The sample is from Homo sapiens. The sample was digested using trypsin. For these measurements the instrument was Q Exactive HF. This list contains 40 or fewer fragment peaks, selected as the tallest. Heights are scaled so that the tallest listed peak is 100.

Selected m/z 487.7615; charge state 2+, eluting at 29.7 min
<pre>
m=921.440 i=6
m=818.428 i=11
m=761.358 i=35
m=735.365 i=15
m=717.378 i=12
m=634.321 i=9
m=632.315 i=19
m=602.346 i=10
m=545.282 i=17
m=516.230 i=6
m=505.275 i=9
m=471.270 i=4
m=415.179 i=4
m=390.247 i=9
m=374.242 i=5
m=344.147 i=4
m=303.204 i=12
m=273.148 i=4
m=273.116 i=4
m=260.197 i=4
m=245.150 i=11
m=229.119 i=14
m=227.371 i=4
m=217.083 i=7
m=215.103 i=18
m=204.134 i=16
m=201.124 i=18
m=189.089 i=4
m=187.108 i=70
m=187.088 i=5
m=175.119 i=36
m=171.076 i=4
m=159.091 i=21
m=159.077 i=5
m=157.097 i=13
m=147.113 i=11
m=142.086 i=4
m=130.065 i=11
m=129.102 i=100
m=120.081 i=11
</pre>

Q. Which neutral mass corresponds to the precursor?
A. Mass (neutral) 973.508 Da, computed as (m/z − 1.00728) × 2.

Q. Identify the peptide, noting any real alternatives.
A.
- GVTDLDAVGK | 0.99

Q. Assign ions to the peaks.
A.
  147.11 y1
  204.13 y2
  303.20 y3
  374.24 y4
  602.35 y6
  717.38 y7
  818.43 y8
  157.10 b2
  187.11 y2-NH3
  129.10 a2
  189.09 internal TD-CO
  201.12 internal VT
  217.08 internal TD
  229.12 internal DL
  344.15 internal DLD
Further peaks fit a co-eluting peptide: IKDIAWTEDSKR (3+), giving y1 175.12, y3 390.25, y4 505.28, y5 634.32, y6 735.37, y7 921.44